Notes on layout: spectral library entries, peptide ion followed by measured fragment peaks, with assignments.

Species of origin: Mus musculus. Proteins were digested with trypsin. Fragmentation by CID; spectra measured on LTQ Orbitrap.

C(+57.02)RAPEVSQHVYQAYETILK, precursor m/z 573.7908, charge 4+
260.1959,25 [y2]
292.1281,19 [YQ internal]
293.1122,22 [YE internal]
293.6408,23
307.6383,96 [b5^2]
343.1750,31
357.1724,133 [b6^2]
373.2798,27 [y3]
374.7144,18 [y6-H2O^2]
383.7197,205 [y6^2]
388.1750,51 [b3]
388.8562,15 [b10^3]
400.6884,37 [b7^2]
419.2382,65 [y7^2]
443.2108,36 [b11^3]
448.8861,53
474.2625,32 [y8-H2O^2]
474.3273,187 [y4]
476.5651,65
479.8934,26
483.2679,48 [y8^2]
485.8979,551 [b12^3]
509.5759,289 [b13^3]
527.2736,25 [y13^3]
533.2469,38 [b9^2]
563.9315,23 [b14^3]
564.2657,27 [b14^3 iso1]
565.2834,23
569.2910,118 [precursor-H2O^4]
569.5395,313 [precursor-H2O^4 iso1]
569.7881,271 [precursor-H2O^4 iso2]
582.7797,166 [b10^2]
585.3581,36 [y5-H2O]
603.3696,664 [y5]
606.9440,74 [b15^3]
614.2698,208 [b5]
617.3600,16
634.6232,17
640.6269,37 [b16^3]
664.3130,453 [b11^2]
672.3179,67
672.8258,144
678.3210,32 [b17^3]
678.6555,46 [b17^3 iso1]
713.3387,54 [b6]
716.0164,67 [b18^3]
716.3506,104 [b18^3 iso1]
728.3421,721 [b12^2]
743.3456,39
746.8918,32 [y12^2]
748.4225,33 [y6-H2O]
754.8556,19 [b13-H2O^2]
755.3510,34 [b13-NH3^2]
763.8609,999 [b13^2]
766.4325,685 [y6]
781.8955,53 [y13-NH3^2]
790.4077,256 [y13^2]
819.4596,17 [y7-H2O]
831.4302,25 [y14-NH3^2]
837.4700,446 [y7]
839.9420,126 [y14^2]
845.3920,66 [b14^2]
951.9337,19
965.5283,25 [y8]
Confidence: 99%